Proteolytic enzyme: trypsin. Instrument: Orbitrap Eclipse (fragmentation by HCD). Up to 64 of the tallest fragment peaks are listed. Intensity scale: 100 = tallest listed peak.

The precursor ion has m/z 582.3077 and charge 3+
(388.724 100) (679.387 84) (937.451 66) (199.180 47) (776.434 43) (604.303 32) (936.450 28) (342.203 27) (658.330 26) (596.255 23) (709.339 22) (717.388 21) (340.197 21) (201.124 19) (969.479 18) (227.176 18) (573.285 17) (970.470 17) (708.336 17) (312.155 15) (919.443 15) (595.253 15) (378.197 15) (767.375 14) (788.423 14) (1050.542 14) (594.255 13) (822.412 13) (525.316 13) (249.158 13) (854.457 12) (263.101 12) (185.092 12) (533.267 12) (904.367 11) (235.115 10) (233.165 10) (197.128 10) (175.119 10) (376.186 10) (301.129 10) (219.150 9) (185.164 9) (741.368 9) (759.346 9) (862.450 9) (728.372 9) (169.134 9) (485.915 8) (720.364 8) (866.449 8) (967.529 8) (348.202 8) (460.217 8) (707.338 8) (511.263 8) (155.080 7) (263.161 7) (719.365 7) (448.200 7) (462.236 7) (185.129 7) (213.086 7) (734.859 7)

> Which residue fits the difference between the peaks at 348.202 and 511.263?
Spacing 163.061 -> tyrosine (Y), residue mass 163.063.

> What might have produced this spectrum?
1. LPHYFPVDPPGPVGPR | 99%

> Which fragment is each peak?
y1+ (175.119), y5+ (525.316), y5++ (263.161), y7+ (679.387), y7++ (340.197), y8+ (776.434), y8++ (388.724), b3+ (348.202), b4+ (511.263), b5+ (658.330), b6++ (378.197), b7+ (854.457), b8+ (969.479), b10-H2O++ (573.285), b14-H2O++ (728.372), PVD internal (312.155), HYF internal (448.200), PHYFPV internal (741.368)